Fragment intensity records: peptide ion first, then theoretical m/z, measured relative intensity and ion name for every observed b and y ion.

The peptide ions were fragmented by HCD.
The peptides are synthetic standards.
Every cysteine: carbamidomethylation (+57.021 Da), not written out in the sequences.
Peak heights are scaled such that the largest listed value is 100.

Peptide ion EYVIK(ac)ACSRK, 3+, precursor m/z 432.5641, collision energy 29
(147.113 5) (y1+)
(275.642 2) (y4++)
(293.113 3) (b2+)
(303.214 2) (y2+)
(311.160 11) (y5++)
(390.246 6) (y3+)
(396.213 97) (y6++)
(452.755 100) (y7++)
(502.289 52) (y8++)
(550.277 20) (y4+)
(583.821 3) (y9++)
(621.314 63) (y5+)
(791.419 34) (y6+)
(904.503 4) (y7+)

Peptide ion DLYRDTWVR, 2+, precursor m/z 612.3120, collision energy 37
(175.119 98) (y1+)
(229.118 19) (b2+)
(274.187 9) (y2+)
(392.182 2) (b3+)
(416.725 5) (y6++)
(460.267 10) (y3+)
(498.257 9) (y7++)
(548.283 15) (b4+)
(554.799 100) (y8++)
(561.314 60) (y4+)
(663.310 26) (b5+)
(676.341 36) (y5+)
(764.357 21) (b6+)
(950.437 24) (b7+)
(1049.505 8) (b8+)

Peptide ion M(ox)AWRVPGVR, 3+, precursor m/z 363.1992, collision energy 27
(175.119 21) (y1+)
(214.634 32) (y4++)
(219.080 4) (b2+)
(274.187 4) (y2+)
(281.134 16) (b4++)
(331.209 35) (y3+)
(405.159 1) (b3+)
(428.262 100) (y4+)
(435.259 92) (y7++)
(470.777 81) (y8++)
(527.330 12) (y5+)
(561.260 8) (b4+)
(660.329 2) (b5+)

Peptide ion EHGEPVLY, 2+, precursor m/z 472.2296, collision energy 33
(182.081 100) (y1+)
(267.109 19) (b2+)
(324.130 11) (b3+)
(453.173 26) (b4+)
(550.226 13) (b5+)
(649.294 30) (b6+)
(762.378 13) (b7+)

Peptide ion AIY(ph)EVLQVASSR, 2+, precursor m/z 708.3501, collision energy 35
(175.119 13) (y1+)
(185.128 28) (b2+)
(262.151 9) (y2+)
(349.183 20) (y3+)
(420.220 44) (y4+)
(428.158 56) (b3+)
(519.289 43) (y5+)
(557.201 51) (b4+)
(647.347 64) (y6+)
(656.269 16) (b5+)
(760.431 100) (y7+)
(769.353 2) (b6+)
(859.500 48) (y8+)
(988.542 39) (y9+)
(1231.572 64) (y10+)

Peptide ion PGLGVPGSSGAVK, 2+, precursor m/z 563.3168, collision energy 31
(147.113 6) (y1+)
(155.081 19) (b2+)
(246.181 1) (y2+)
(268.166 15) (b3+)
(325.187 27) (b4+)
(351.693 3) (y8++)
(374.240 1) (y4+)
(424.255 27) (b5+)
(461.272 1) (y5+)
(548.304 1) (y6+)
(605.325 3) (y7+)
(702.378 100) (y8+)
(801.446 4) (y9+)
(858.468 14) (y10+)
(880.452 2) (b11+)
(971.552 4) (y11+)
(979.521 2) (b12+)
(1028.573 8) (y12+)

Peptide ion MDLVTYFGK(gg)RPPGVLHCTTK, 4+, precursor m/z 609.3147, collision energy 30
(147.113 6) (y1+)
(247.075 46) (b2+)
(248.160 2) (y2+)
(323.652 2) (y5++)
(349.208 3) (y3+)
(360.159 28) (b3+)
(380.195 1) (y6++)
(459.227 3) (b4+)
(503.277 5) (y12+++)
(509.239 6) (y4+)
(522.284 5) (y13+++)
(555.292 4) (y10++)
(571.307 28) (y14+++)
(625.661 20) (y15+++)
(633.343 10) (y11++)
(646.298 5) (y5+)
(659.344 40) (y16+++)
(692.367 19) (y17+++)
(730.061 5) (y18+++)
(754.412 9) (y12++)
(759.382 5) (y6+)
(760.390 2) (b12++)
(768.404 6) (y19+++)
(782.922 64) (y13++)
(856.457 100) (y14++)
(858.450 2) (y7+)
(937.988 39) (y15++)
(988.512 48) (y16++)
(1012.524 2) (y9+)
(1038.046 9) (y17++)
(1109.577 4) (y10+)

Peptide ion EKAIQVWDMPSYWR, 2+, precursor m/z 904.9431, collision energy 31
(175.119 14) (y1+)
(258.145 35) (b2+)
(329.182 63) (b3+)
(361.198 7) (y2+)
(442.266 20) (b4+)
(524.262 4) (y3+)
(570.325 9) (b5+)
(611.294 5) (y4+)
(669.393 13) (b6+)
(708.346 54) (y5+)
(839.387 94) (y6+)
(855.472 3) (b7+)
(954.414 38) (y7+)
(970.499 7) (b8+)
(1101.540 5) (b9+)
(1140.493 100) (y8+)
(1239.562 63) (y9+)
(1367.620 60) (y10+)
(1480.704 24) (y11+)
(1551.741 26) (y12+)

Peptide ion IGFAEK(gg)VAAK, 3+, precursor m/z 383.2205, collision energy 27
(147.113 46) (y1+)
(171.113 33) (b2+)
(218.150 50) (y2+)
(289.187 78) (y3+)
(315.700 4) (y5++)
(318.181 16) (b3+)
(380.222 4) (y6++)
(388.255 69) (y4+)
(389.218 4) (b4+)
(415.740 36) (y7++)
(465.756 2) (b8++)
(489.274 56) (y8++)
(517.785 24) (y9++)
(630.393 45) (y5+)
(759.436 62) (y6+)
(830.473 100) (y7+)
(930.504 1) (b8+)
(977.541 3) (y8+)